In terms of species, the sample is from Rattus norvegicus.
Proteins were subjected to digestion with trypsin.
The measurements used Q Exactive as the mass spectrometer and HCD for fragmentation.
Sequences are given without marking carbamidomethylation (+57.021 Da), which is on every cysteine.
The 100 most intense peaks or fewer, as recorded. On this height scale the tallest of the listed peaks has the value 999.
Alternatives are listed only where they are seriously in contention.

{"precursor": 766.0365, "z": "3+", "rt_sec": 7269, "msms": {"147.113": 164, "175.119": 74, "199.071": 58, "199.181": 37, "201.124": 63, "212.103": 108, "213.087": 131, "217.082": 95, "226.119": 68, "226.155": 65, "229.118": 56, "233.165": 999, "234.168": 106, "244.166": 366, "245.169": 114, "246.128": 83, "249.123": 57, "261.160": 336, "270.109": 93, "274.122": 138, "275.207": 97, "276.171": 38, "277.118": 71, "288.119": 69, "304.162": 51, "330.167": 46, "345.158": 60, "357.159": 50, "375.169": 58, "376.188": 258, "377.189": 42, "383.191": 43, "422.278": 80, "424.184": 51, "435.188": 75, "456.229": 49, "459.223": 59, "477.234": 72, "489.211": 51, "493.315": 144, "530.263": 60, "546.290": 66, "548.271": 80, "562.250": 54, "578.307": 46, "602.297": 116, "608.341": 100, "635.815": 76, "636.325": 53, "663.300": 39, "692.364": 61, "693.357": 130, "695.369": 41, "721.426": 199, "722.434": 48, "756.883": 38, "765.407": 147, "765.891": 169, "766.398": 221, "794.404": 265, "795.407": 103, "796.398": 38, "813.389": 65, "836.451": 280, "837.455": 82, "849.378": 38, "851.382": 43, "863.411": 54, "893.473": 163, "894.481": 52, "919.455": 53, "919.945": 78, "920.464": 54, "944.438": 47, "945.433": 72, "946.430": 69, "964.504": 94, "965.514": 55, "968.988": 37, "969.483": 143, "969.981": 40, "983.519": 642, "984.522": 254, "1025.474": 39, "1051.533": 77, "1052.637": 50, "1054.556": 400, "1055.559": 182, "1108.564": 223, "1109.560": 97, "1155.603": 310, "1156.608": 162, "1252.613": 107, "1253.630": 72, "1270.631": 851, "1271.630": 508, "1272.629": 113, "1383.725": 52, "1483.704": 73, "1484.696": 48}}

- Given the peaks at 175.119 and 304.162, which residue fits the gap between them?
  Peak-to-peak difference 129.043; matches glutamate (E), residue mass 129.043.

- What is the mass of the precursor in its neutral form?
  The value is 2295.088 Da, the product of (m/z − 1.00728) and 3.

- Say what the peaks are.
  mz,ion
175.119,y1
246.128,a2
274.122,b2
304.162,y2
357.159,b3-H2O
375.169,b3
456.229,b4-H2O
546.290,y4
602.297,b5
636.325,y11^2+
693.357,y5
794.404,y6
795.407,y6 isotope
813.389,b7
893.473,y7
894.481,y7 isotope
964.504,y8
965.514,y8 isotope
1025.474,b9
1051.533,y9
1108.564,y10
1109.560,y10 isotope
1483.704,y13
1484.696,y13 isotope

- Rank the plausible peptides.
  1. ICTVQPNPDYGSAVTFLEER - 0.99
Further peaks fit a co-eluting peptide: FLDTAFDLDAFKK, 2+, precursor 765.90. Ions: y1 147.113, b2 261.160, y2 275.207, b3 376.188, y3 422.278, b4 477.234, y4 493.315, b5 548.271, y5 608.341, y6 721.426, y7 836.451, y8 983.519, y9 1054.556, y10 1155.603, y11 1270.631, y12 1383.725